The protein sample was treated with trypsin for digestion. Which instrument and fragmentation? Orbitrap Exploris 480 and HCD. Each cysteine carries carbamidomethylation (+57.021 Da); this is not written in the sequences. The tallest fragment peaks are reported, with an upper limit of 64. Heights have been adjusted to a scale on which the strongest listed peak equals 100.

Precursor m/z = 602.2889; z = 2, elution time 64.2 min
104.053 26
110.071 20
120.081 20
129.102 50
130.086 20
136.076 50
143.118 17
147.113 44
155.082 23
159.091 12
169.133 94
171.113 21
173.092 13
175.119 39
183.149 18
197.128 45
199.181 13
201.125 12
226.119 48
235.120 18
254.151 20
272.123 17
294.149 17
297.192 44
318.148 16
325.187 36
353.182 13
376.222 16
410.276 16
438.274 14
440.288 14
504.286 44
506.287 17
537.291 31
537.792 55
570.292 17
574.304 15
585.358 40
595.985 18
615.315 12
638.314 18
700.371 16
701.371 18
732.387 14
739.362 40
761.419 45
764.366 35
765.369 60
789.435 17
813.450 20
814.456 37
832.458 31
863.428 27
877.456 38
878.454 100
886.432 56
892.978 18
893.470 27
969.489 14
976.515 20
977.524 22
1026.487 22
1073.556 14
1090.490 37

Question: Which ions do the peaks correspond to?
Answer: 147.113 -> y1; 376.222 -> y3; 638.314 -> y5; 739.362 -> y6; 886.432 -> y7; 1090.490 -> y9; 171.113 -> b2; 318.148 -> b3; 129.102 -> y1-H2O; 130.086 -> y1-NH3; 1026.487 -> y9-CH4SO; 254.151 -> b3-CH4SO; 143.118 -> a2; 570.292 -> prec-CH4SO^2; 104.053 -> imm(M); 120.081 -> imm(F)

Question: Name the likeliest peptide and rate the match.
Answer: IGM[+15.9949]FTFDTQK 99%
Likely also present: AGPVLMEPIM[+15.9949]K, charge 2, m/z 601.32; its peaks: 226.119 -> b3; 294.149 -> y2; 325.187 -> b4; 438.274 -> b5; 504.286 -> y4; 764.366 -> y6; 877.456 -> y7; 976.515 -> y8